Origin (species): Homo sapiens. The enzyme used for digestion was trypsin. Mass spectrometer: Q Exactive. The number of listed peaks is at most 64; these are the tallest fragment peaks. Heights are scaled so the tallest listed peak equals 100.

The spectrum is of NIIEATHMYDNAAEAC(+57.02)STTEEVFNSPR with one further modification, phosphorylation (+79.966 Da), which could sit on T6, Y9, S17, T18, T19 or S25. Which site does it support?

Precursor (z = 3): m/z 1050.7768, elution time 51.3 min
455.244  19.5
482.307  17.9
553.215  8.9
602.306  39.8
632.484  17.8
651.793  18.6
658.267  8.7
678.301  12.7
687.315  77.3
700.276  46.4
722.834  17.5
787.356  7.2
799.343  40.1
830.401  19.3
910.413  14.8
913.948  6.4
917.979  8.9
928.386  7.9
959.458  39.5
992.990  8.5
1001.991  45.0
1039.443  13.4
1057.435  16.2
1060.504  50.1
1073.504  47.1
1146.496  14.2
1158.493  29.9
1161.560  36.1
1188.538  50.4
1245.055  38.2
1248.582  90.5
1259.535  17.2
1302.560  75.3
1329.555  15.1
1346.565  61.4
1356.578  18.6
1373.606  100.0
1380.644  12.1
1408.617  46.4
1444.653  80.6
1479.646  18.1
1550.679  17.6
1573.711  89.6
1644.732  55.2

ion(s): y(5) at 700.276, y(6) at 799.343 and y(8) at 1057.435 | fits: S25 | does not fit: T19. y(5) at 700.276, y(6) at 799.343 and y(9) at 1158.493 can be matched with the modification on S25, but not with it on T18. The site that agrees with y(5) at 700.276, y(6) at 799.343 and y(9) at 1158.493 is S25 and not S17. The modification lies on S25, hence NIIEATHMYDNAAEAC(+57.02)STTEEVFNS(+79.97)PR.

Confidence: 99%
Assignments:
mz,ion
553.215,y(4)
700.276,y(5)
799.343,y(6)
928.386,y(7)
1057.435,y(8)
1158.493,y(9)
1259.535,y(10)
1346.565,y(11)
1073.504,b(9)
1188.538,b(10)
1302.560,b(11)
651.793,b(11)(2+)
1373.606,b(12)
687.315,b(12)(2+)
1444.653,b(13)
722.834,b(13)(2+)
1573.711,b(14)
787.356,b(14)(2+)
1644.732,b(15)
1356.578,b(24)(2+)
455.244,y(4)-H3PO4
602.306,y(5)-H3PO4
830.401,y(7)-H3PO4
959.458,y(8)-H3PO4
1039.443,y(8)-H2O
1060.504,y(9)-H3PO4
1161.560,y(10)-H3PO4
1248.582,y(11)-H3PO4
1329.555,y(11)-NH3
1408.617,y(12)-H3PO4
1479.646,y(13)-H3PO4
678.301,b(12)-H2O(2+)